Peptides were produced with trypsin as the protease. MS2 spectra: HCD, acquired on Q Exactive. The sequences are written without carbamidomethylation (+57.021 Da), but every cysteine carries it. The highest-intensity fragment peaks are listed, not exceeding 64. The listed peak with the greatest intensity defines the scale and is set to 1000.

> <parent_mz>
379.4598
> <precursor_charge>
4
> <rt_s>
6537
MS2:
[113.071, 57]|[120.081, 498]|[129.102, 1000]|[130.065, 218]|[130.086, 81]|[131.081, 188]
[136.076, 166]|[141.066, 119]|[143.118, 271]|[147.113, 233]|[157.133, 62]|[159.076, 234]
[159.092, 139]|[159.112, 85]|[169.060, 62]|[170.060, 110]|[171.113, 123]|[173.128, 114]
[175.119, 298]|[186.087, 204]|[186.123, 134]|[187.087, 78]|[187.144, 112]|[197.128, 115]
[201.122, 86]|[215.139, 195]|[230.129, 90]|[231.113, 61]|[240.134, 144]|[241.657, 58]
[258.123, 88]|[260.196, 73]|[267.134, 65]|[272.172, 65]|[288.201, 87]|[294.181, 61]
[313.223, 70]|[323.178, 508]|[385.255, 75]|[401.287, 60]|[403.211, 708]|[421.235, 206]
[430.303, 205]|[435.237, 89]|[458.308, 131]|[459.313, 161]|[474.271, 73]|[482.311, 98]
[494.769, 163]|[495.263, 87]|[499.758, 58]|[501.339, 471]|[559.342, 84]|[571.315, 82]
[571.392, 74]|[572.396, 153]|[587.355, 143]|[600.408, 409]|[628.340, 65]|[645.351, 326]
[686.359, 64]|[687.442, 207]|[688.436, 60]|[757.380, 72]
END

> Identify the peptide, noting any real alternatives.
LKAWEEIGGKPMR
Match confidence: secure, 99%
Other contenders: none

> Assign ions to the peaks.
y1 175.119
y3 403.211
y6 645.351
y6^2+ 323.178
b3 313.223
b5 628.340
b6 757.380
y8-18^2+ 435.237
y9-18^2+ 499.758
imm(W) 159.092